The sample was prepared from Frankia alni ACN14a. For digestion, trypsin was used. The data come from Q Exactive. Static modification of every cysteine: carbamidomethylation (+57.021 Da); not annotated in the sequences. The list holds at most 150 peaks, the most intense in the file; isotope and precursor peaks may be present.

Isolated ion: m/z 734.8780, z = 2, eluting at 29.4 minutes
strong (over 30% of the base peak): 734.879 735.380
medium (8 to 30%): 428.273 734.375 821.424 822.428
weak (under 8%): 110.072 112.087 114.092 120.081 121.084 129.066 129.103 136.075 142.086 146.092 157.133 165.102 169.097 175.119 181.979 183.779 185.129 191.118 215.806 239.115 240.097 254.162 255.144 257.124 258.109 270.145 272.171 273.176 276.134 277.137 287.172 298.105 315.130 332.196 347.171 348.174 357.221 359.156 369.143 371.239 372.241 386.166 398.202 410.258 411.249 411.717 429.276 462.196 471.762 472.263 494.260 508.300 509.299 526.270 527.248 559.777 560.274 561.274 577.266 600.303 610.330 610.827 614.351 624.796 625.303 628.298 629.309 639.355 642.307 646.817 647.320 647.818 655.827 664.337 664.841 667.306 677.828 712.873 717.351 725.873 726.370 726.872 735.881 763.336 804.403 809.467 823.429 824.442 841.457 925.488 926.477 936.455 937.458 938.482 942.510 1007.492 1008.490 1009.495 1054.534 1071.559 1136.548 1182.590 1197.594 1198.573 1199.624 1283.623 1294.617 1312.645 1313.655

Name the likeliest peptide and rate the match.
[+42.0106]-VQQETGQLDRPR (prob. 0.99)

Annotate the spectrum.
Imm-R-NH3: 112.087
a1: 114.092
b1: 142.086
y1: 175.119
int. QE-H2O: 240.097
y2-H2O: 254.162
y2-NH3: 255.144
int. QQ: 257.124
int. QE: 258.109
b2: 270.145
y2: 272.171
y2 M+1: 273.176
int. QET: 359.156
int. QQE: 386.166
b3: 398.202
y3-NH3: 411.249
y3: 428.273
y3 M+1: 429.276
y8++: 471.762
y8++ M+1: 472.263
y4-NH3: 526.270
b4: 527.248
y10++: 600.303
b5: 628.298
y5-NH3: 639.355
y11-NH3++: 655.827
y11++: 664.337
y11++ M+1: 664.841
b6-H2O: 667.306
precursor-H2O++: 725.873
precursor-NH3++: 726.370
precursor-NH3++ M+1: 726.872
precursor++: 734.879
precursor++ M+1: 735.380
precursor++ M+2: 735.881
y7-NH3: 824.442
y7: 841.457
y8-NH3: 925.488
y8: 942.510
y9-NH3: 1054.534
y9: 1071.559
y10-NH3: 1182.590
b10: 1197.594
y10: 1199.624
b11: 1294.617
Probable co-eluting peptide: LAFQADPSEHPVR (2+), giving b2 185.129, b3 332.196, y3 371.239, y4 508.300, y7 821.424, y8 936.455, y9 1007.492